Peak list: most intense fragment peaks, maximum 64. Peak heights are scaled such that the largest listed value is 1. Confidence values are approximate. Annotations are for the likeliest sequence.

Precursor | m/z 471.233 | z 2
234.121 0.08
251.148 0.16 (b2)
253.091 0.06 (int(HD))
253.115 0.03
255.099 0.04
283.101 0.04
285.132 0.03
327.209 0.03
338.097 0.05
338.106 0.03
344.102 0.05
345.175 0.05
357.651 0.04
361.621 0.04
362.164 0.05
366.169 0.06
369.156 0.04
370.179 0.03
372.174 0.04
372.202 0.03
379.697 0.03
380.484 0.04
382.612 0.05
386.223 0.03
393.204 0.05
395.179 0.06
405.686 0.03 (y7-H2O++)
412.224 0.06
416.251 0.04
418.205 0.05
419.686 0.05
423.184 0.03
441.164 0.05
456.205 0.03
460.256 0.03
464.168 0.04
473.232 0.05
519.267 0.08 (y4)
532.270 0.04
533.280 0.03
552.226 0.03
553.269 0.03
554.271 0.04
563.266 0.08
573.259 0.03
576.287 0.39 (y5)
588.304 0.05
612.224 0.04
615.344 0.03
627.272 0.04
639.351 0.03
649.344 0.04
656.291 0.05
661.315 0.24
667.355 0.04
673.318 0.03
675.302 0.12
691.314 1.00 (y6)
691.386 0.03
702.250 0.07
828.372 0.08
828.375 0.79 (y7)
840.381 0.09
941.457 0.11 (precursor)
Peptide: IHDGSAWR, 0.95
Mods: none
Calculated monoisotopic mass: 940.4515 Da
Explained intensity: 49%
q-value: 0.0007
Protein's organism: Caulobacter vibrioides
Observed mass: 940.451 Da
Peptide ends: one end was not made by the enzyme
Stretches of unproven order: S5-R8

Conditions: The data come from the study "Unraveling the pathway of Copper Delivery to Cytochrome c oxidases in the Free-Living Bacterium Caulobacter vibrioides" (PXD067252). The biological source of the sample is Caulobacter vibrioides NA1000. The sample: strain: NA1000; material: whole cells. The enzyme used for digestion was trypsin. Spectra were acquired on timsTOF Pro.